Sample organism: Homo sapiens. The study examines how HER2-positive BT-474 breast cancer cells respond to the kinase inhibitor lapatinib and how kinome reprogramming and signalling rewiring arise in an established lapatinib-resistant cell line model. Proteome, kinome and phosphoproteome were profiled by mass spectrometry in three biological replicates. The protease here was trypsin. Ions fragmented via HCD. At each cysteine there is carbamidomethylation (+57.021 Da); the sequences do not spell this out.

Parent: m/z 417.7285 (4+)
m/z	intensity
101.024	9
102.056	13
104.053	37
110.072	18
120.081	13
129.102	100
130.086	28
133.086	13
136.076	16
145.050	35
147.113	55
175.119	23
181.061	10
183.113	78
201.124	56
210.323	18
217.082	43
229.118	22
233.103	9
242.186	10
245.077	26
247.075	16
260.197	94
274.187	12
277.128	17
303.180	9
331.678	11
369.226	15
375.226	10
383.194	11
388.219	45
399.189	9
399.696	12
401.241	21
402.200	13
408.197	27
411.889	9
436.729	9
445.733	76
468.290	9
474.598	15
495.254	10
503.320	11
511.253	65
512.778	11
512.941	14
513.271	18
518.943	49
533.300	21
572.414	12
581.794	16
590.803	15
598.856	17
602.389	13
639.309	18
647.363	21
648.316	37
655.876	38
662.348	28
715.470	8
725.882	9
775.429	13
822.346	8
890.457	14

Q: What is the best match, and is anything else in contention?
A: LDENSEKHLVKDLK
Reliability: 99%
Could also be: none

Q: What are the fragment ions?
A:
Imm-E 102.06
Imm-H 110.07
y1-H2O 129.10
y1-NH3 130.09
y1 147.11
a2 201.12
b2 229.12
y2-H2O 242.19
y2 260.20
y3 375.23
y4 503.32
y13^3 518.94
y10^2 598.86
y5 602.39
y11-NH3^2 647.36
y11^2 655.88
y6 715.47

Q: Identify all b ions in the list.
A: b2.